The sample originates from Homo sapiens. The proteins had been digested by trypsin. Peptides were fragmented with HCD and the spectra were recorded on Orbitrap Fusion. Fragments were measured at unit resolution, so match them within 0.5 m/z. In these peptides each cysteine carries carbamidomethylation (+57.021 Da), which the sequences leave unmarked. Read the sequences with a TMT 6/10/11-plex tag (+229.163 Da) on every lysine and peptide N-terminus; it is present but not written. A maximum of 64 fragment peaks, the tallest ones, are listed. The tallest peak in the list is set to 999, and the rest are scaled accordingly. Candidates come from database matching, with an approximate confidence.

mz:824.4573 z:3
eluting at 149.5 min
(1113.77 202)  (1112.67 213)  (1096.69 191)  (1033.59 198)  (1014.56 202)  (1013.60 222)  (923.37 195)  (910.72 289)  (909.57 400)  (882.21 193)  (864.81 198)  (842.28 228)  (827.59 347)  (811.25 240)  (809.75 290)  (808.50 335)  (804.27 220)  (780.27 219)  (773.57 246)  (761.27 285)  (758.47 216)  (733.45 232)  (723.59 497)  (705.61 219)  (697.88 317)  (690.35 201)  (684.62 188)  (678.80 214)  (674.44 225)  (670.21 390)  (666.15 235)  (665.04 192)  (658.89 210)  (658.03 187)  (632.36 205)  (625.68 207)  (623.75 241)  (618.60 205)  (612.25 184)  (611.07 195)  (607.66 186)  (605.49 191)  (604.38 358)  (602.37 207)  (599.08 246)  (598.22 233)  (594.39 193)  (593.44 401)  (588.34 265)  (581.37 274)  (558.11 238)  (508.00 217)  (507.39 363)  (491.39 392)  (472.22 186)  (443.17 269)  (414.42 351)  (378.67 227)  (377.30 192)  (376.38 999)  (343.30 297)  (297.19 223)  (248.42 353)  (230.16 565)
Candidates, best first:
1. LLHYAGEVTYSVTGFLDK [99%]
PTMs: only the fixed ones; Elemental formula: C110[13C]8H181N23[15N]2O32; Monoisotopic mass: 2470.3514 Da; Mass error: -0.5 ppm; Explained intensity: 37%; Taxon: Homo sapiens; Order not fixed by the main ion series: L2-H3, Y4-A5, G6-E7, Y10-V12, G14-F15
What each peak is: b1 (343.30); y1 (376.38); y1 isotope (377.30); b5^2+ (414.42); y2 (491.39); b7^2+ (507.39); b3 (593.44); b3 isotope (594.39); y3 (604.38); b9^2+ (607.66); b11-H2O^2+ (723.59); y4-H2O (733.45); y5 (808.50); b5 (827.59); y6 (909.57); y6 isotope (910.72); b7 (1013.60); b8 (1112.67)